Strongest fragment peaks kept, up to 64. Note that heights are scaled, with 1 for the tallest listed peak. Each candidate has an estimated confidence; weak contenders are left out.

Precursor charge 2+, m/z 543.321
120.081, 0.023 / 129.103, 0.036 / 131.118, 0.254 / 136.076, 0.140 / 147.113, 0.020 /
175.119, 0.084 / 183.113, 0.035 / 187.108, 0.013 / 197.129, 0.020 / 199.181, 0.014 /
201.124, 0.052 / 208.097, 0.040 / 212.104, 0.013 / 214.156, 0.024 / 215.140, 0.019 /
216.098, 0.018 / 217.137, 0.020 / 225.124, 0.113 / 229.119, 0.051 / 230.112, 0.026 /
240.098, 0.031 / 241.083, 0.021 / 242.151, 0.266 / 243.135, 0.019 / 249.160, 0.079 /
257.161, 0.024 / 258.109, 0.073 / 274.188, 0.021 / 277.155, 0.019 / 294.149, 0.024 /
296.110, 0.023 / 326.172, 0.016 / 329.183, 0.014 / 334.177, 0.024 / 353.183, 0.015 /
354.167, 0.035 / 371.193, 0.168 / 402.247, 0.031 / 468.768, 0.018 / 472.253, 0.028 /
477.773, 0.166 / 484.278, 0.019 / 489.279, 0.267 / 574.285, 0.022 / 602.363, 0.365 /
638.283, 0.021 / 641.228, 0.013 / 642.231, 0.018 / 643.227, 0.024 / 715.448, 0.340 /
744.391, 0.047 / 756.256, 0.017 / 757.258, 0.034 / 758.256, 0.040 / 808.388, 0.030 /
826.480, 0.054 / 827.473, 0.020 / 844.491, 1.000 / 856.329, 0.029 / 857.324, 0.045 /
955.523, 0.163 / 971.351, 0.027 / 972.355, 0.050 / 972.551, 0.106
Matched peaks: 175.119 is y1, 274.188 is y2, 402.247 is y3, 489.279 is y4, 602.363 is y5, 715.448 is y6, 844.491 is y7, 972.551 is y8, 242.151 is b2, 371.193 is b3, 484.278 is b4, 257.161 is y2-NH3, 472.253 is y4-NH3, 826.480 is y7-H2O, 955.523 is y8-NH3, 477.773 is y8-H2O 2+, 225.124 is b2-NH3, 353.183 is b3-H2O, 354.167 is b3-NH3, 214.156 is a2, 183.113 is internal IS-H2O, 201.124 is internal IS, 215.140 is internal EI-CO, 216.098 is internal SQ, 230.112 is internal QE-CO, 240.098 is internal QE-H2O, 243.135 is internal EI, 258.109 is internal QE, 329.183 is internal ISQ
Top hit: IQEIISQVR (confidence 0.99)
Mods: none; Chemical formula: C47H84N14O15; Explained intensity: 73%; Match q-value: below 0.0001; Source protein: Insulin-like growth factor 2 mRNA-binding protein 3 (igf2bp3, Q9PW80); Protein positions: 556-564; Protein's organism: Danio rerio; Measured neutral mass: 1084.627 Da

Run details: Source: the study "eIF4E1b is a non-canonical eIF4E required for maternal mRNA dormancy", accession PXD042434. Organism(s): Danio rerio. The proteins had been digested by trypsin. Acquired with HCD fragmentation.